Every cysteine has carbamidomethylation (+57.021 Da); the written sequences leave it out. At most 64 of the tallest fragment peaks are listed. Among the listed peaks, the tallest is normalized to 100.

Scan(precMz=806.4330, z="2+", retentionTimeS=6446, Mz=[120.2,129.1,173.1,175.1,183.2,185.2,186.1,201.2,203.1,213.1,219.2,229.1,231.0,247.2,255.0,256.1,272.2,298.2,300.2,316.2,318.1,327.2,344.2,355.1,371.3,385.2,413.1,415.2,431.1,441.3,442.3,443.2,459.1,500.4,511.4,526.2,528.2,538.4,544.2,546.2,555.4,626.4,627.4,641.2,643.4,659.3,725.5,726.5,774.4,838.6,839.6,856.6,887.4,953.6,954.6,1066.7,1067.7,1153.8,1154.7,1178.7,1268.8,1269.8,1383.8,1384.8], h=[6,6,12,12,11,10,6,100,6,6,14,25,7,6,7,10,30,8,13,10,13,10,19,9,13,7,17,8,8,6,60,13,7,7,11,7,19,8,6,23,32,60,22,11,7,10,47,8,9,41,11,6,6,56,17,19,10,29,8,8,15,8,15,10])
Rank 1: DIDDSLDLVAIAVRP
Chance of being right: 0.99
Monoisotopic mass: 1610.8516 Da
Precursor mass error: -0.1 ppm
Explained intensity: 75%
Cleavages seen: 12 of 14
Organism: Mycolicibacterium smegmatis
Observed mass: 1610.851 Da
Residues the ladder does not order: D1-I2, R14-P15
Fragment ions:
272.2 y2
371.3 y3
442.3 y4
555.4 y5
626.4 y6
725.5 y7
838.6 y8
953.6 y9
1066.7 y10
1153.8 y11
1268.8 y12
1383.8 y13
229.1 b2
344.2 b3
459.1 b4
546.2 b5
659.3 b6
774.4 b7
887.4 b8
538.4 y5-NH3
441.3 b4-H2O
528.2 b5-H2O
641.2 b6-H2O
201.2 a2
316.2 a3
431.1 a4
443.2 y4 13C
627.4 y6 13C
726.5 y7 13C
839.6 y8 13C
954.6 y9 13C
1067.7 y10 13C
1154.7 y11 13C
1269.8 y12 13C
1384.8 y13 13C

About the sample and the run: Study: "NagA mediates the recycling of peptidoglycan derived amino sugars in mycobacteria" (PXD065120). The sample analysed here came from Mycolicibacterium smegmatis. Experimental condition: material: whole cells; medium: Middlebrook 7H9; time: mid-exponential phase (OD600 0.8); genotype: wild type. The proteins were cleaved with trypsin. Measured on Orbitrap Fusion. Fragment m/z values are accurate only to about 0.5.